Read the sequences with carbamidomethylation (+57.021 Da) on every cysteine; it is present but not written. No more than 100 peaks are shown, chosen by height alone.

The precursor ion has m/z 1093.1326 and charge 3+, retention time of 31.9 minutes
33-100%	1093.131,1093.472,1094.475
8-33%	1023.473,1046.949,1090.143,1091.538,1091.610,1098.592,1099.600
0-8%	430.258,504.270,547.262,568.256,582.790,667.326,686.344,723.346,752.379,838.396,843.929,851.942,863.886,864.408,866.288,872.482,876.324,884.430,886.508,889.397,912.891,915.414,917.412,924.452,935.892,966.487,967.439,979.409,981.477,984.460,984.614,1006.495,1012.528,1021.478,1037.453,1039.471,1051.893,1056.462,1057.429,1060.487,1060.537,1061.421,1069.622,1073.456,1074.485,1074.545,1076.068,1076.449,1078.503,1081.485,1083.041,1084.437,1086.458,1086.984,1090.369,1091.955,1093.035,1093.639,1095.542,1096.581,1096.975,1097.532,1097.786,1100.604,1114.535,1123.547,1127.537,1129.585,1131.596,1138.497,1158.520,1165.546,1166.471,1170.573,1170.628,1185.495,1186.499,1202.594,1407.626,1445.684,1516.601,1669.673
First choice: IGEHMSGGSGGGSAPGGGSEGGSDQAPEAEYEEVK
Match probability: 0.90
Other candidates: nothing close
Calculated monoisotopic mass: 3276.3749 Da; Precursor mass error: +0.3 ppm; Stretches of unproven order: I1-M5, S6-A14, P15-G18, S19-E20, G21-S23, D24-Q25, P27-E30, V34-K35
Matched peaks: 1093.131: parent^3 | 1093.472: parent^3 M+1 | 1046.949: y21^2 | 1185.495: b14 | 1057.429: b25^2 | 667.326: y5 | 1186.499: b14 M+1 | 935.892: b23^2 | 1407.626: y12 | 1073.456: y22-18^2 | 1516.601: b33^2 | 547.262: y9^2 | 912.891: y17^2 | 504.270: y4 | 568.256: b5 | 1084.437: b26-17^2 | 1669.673: b20 | 979.409: y8-17

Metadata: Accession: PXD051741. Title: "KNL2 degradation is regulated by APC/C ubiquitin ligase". Taxon: Arabidopsis thaliana. The sample: extract: IgG bead affinity purification, in-gel tryptic digest. Cleavage enzyme: trypsin. MS/MS acquired on maXis.